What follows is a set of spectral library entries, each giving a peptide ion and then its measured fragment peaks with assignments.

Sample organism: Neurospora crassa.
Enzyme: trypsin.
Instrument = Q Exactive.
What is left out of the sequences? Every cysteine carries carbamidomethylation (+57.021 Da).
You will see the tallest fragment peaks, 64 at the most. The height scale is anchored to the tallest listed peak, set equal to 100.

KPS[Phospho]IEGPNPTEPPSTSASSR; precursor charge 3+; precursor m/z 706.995
101.0710 7
102.0560 9 imm. E
110.0720 13
112.0510 36
126.0560 9
129.1030 32
136.0620 31
147.1130 11
152.0570 63
155.0820 6
167.0820 9
169.0980 7
169.1340 11
171.1130 12
175.1190 17 y1
181.0970 40
183.1490 31
185.0920 6
186.0870 8
187.1080 23
195.1130 6
197.1280 6
199.1090 9
201.1240 15
211.1440 19
212.1040 12
217.1190 7
223.1100 7
226.1550 24 b2
244.1660 15
269.1250 9 GPN internal
282.1460 9 PPS internal
310.1400 12
312.0500 9
369.2250 10
396.6960 25 y8 2+
420.2230 6 y4
445.2230 97 y9 2+
492.7660 7
493.2680 8
507.2560 10 y5
565.2760 9
577.3000 9
600.8240 26
608.2920 8 y6
635.2830 6 b5
649.8150 8
650.3210 9
657.3560 9
657.8310 8
659.3480 20
692.3000 12 b6
695.3370 14 y7
787.4100 8
792.3860 48 y8
805.4200 17 b8-H3PO4
871.4310 8 y9-H2O
872.4140 8 y9-NH3
887.4820 7
889.4390 100 y9
903.4000 27 b8
907.4600 7
1018.4860 13 y10
1103.5861 27
Assignment confidence: secure

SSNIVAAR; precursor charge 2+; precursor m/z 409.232
101.0720 3
102.0550 7
104.0530 5
110.0720 18
112.0870 4 imm. R-NH3
115.0870 6
116.0710 5
120.0810 7
129.0660 6
129.1030 18
130.0870 3
136.0620 100
136.0760 10
141.1030 4
147.0760 9 a2
147.1130 4
155.1180 3
156.0770 4
157.0610 3 b2-H2O
158.0910 6 y1-NH3
167.0820 9
169.1340 3
171.1130 3
172.1160 8
175.0720 5 b2
175.1190 32 y1
176.9950 4
181.0970 3
183.1130 3
185.0920 2
195.0770 5
197.1290 3
199.1080 3
200.1390 8
202.0830 3
203.1210 5
207.1140 3
216.1350 3
217.1370 12
226.1200 3
228.1350 3
229.1300 6 y2-NH3
246.1560 3 y2
263.1060 13
272.1710 5
288.1470 4
288.2040 3
289.1140 3 b3
300.1670 3 y3-NH3
302.7240 2
312.0490 7
317.1940 13 y3
362.8060 5
369.2240 6
371.2410 3
399.2360 3 y4-NH3
416.2620 28 y4
468.2940 11
478.2370 4
529.3460 9 y5
575.2880 4
587.3270 3
626.3600 2 y6-NH3
643.3900 8 y6
Assignment confidence: secure

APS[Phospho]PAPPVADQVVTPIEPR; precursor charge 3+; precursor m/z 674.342
101.0720 17 imm. Q
110.0720 9
112.0510 13
113.0710 9
115.0870 9
120.0810 28
129.1030 35
130.0860 10
133.0440 12
133.0610 14
136.0620 16
136.0760 14
147.1130 21
152.0570 18
158.0930 11 y1-NH3
159.0770 11
175.1190 38 y1
183.1490 14
187.0720 21
201.1240 13
211.1440 10
232.1410 18
238.1190 14 b3-H3PO4
240.1600 12
243.0880 62
244.1660 23
255.1450 20 y2-NH3
256.0930 12
272.1720 100 y2
281.1250 26
294.1810 25 PPV internal
301.1210 12
306.1790 24 y5 2+
309.1190 34
315.1320 10 ADQ internal
341.2200 53
349.6500 19
365.2210 15 APPV internal
396.2370 10
406.2070 10 b5-H3PO4
414.2500 22
432.2200 12
476.1930 12 a5
480.2470 24 PPVAD internal
491.2170 29
503.2600 17 b6-H3PO4
504.1860 28 b5
514.3060 9 y4
590.2910 28
601.2380 17 b6
608.3040 17 PPVADQ internal
611.3530 58 y5
626.3450 10
661.3270 33
668.3740 13
680.3270 17
699.3830 13 b8-H3PO4
712.4010 40 y6
770.4200 10 b9-H3PO4
774.4100 28
793.4130 20
797.3620 18 b8
811.4710 50 y7
910.5440 10 y8
Assignment confidence: secure